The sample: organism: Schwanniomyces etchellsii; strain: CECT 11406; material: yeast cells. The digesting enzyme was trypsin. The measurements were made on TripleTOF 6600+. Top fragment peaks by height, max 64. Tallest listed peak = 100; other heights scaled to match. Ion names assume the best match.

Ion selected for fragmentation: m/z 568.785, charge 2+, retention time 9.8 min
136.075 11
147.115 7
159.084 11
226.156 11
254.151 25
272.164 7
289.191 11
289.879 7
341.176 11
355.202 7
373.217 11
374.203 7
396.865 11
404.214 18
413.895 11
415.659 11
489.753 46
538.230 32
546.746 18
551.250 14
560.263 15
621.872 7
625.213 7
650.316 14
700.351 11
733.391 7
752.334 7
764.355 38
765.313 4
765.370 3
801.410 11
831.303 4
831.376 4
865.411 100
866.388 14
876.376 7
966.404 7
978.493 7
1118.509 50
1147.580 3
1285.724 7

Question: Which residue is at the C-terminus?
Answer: The residue is lysine (K).

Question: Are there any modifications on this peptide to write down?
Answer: Yes, oxidation on M6.

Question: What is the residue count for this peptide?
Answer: It has 11 residues.

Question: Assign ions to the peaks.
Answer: y1 +K = 147.115, y3 +AA = 289.191, y4 +D = 404.214, y6 +M(ox)V = 650.316, y7 +N = 764.355, y8 +T = 865.411, y9 +L = 978.493, y9^2 = 489.753, b3 +ASL = 272.164, y8-CH4SO = 801.410, b3-H2O = 254.151, b4-H2O = 355.202, p-NH3^2 = 560.263

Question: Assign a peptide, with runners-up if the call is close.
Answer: ASLTNM(ox)VDAAK (0.98)

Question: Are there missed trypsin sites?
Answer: Zero missed sites.

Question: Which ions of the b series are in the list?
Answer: b3.

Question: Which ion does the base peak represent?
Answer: The ion at m/z 865.411 is y8, corresponding to the last 8 residues (TNMVDAAK), charge 1+.

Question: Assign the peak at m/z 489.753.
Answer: Identity of m/z 489.753: y9^2 - the last 9 residues (LTNMVDAAK), charge 2+.